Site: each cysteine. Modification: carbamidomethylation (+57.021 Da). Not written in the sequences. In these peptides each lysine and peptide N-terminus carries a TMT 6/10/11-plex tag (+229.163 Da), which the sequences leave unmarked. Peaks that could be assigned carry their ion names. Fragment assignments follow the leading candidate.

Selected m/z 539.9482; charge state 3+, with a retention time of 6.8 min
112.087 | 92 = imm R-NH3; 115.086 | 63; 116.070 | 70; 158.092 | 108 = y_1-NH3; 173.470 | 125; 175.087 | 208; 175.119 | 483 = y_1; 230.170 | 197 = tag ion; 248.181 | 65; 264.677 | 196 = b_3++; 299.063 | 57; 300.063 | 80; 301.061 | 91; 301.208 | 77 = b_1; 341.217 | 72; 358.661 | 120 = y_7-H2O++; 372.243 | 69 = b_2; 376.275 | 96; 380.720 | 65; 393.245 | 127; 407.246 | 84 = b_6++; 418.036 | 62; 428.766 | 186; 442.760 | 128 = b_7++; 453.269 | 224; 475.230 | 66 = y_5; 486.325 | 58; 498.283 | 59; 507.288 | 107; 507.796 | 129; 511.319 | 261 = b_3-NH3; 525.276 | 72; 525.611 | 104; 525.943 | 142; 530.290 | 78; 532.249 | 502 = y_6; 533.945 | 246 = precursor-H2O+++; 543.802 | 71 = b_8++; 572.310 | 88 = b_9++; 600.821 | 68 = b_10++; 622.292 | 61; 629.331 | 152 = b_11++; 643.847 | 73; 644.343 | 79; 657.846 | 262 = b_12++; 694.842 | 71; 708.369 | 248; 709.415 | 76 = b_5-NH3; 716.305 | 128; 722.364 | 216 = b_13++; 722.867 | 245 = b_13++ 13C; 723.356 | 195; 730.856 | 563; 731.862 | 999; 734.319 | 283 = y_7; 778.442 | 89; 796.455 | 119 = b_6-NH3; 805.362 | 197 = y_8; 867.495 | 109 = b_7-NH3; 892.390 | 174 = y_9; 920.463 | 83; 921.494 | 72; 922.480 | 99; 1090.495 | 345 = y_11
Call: AARPTSAW[+15.9949]GGGGER, 90%
PTMs: oxidation on W8
Theoretical neutral mass: 1616.8222 Da
Mass error: +0.3 ppm
Intensity explained: 50%
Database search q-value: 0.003
Protein match: Ion transport domain-containing protein (CHLRE_10g434600v5, A0A2K3DA34)
Position in protein: 1129-1142
Precursor neutral mass: 1616.823 Da
Residues whose order the peaks leave open: P4-T5

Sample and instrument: The analysed material came from Chlamydomonas reinhardtii. The sample: material: extracellular vesicles from culture medium. The peptides come from proteins digested with trypsin. Spectra from Orbitrap Fusion, fragmentation method HCD.